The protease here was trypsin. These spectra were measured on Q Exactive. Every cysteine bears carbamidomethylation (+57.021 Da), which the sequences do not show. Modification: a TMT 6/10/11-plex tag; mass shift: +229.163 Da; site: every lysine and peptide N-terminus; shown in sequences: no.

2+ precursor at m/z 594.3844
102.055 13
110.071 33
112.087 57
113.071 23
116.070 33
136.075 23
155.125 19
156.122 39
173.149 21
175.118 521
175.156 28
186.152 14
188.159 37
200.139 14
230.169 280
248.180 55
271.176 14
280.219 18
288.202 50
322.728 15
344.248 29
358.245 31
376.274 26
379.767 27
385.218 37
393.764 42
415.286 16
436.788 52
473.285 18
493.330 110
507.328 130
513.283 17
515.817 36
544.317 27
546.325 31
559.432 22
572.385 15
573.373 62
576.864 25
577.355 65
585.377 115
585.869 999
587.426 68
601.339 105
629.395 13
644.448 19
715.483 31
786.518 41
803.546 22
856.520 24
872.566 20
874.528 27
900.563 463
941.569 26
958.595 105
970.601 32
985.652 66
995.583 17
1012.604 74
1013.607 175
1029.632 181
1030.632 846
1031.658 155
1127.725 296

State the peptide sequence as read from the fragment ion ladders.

Precursor m/z 594.3844, charge 2+, neutral mass 1186.754 Da.

y ions in order from the C-terminus, measured from water plus a proton (19.018):
y1 175.118: +156.100 = R
y2 288.202: +113.084 = L/I
y4 473.285: +185.083 = a mass that would fit A + N, or G + Q
y5 544.317: +71.032 = A
y6 601.339: +57.022 = G
Difference between MH+ and the last y ion: 586.42 = K(+229.16) with the terminal +229.16

b ions: N-terminus first, starting mass one proton (1.007):
b1 587.426: +586.419 = K(+229.16) with the terminal +229.16
b2 644.448: +57.022 = G
b3 715.483: +71.035 = A
b4 786.518: +71.035 = A
b5 900.563: +114.045 = N
Taking water and the last b ion from MH+ leaves 269.19 = a mass that would fit L/I + R

The peptide assignment is KGAANLR, for which the calculated mass is 1186.755 Da. The masses do not tell L from I, so that choice is not read from the ladders.

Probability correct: 99%
Labelled peaks: 112.09 -> imm R-NH3; 175.12 -> y1; 230.17 -> tag ion; 271.18 -> y2-NH3; 288.20 -> y2; 385.22 -> y3-NH3; 393.76 -> b4++; 473.29 -> y4; 507.33 -> b6++; 544.32 -> y5; 559.43 -> a1; 585.38 -> p-H2O++; 585.87 -> p-NH3++; 587.43 -> b1; 601.34 -> y6; 644.45 -> b2; 715.48 -> b3; 786.52 -> b4; 872.57 -> a5; 900.56 -> b5